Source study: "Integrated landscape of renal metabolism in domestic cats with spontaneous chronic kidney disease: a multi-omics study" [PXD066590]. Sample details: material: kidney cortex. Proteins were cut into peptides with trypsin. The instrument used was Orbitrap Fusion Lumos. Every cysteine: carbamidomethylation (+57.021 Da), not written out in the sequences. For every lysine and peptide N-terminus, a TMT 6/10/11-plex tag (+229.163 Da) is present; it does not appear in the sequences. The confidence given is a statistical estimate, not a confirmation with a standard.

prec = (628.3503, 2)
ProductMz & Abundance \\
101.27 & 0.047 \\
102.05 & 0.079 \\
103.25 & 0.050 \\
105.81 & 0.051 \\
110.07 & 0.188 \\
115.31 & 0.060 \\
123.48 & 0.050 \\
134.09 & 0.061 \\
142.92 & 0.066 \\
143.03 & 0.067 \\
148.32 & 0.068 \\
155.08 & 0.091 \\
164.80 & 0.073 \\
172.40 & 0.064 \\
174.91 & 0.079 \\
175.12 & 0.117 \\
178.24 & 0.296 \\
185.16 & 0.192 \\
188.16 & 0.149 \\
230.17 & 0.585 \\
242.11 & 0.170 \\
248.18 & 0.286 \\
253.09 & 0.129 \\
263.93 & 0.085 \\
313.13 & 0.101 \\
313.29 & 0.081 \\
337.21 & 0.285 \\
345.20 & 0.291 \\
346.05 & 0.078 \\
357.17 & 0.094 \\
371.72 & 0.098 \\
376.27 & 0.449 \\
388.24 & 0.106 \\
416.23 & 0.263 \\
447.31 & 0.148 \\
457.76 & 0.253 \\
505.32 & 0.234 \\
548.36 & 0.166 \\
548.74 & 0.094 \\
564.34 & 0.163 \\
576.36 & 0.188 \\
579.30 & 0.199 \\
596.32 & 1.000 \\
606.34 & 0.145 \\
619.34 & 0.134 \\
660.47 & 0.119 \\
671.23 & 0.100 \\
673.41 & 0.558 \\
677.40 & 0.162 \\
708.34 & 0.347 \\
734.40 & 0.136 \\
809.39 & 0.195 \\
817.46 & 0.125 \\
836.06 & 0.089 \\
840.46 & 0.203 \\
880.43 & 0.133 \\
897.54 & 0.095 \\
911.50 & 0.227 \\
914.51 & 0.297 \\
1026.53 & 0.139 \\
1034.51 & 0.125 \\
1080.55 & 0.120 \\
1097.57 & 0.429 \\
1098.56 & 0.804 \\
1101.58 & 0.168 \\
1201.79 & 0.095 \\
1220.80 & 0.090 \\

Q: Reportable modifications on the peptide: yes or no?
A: Negative.

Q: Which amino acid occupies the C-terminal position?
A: K, lysine.

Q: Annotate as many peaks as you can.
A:
376.27 → y_1
447.31 → y_2
548.36 → y_3
677.40 → y_4
840.46 → y_5
911.50 → y_6
345.20 → b_1
416.23 → b_2
579.30 → b_3
708.34 → b_4
809.39 → b_5
880.43 → b_6
388.24 → a_2
619.34 → precursor-H2O^2+
102.05 → Imm-E
230.17 → cleaved tag

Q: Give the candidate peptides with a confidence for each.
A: DAYETAK
Assignment confidence: confident, 99%
Next best: none found

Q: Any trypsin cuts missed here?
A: Missed cleavages: none.

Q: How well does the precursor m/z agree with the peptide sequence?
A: Calculation gives m/z 628.3504, hence an error of -0.1 ppm.

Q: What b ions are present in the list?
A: b1, b2, b3, b4, b5 and b6.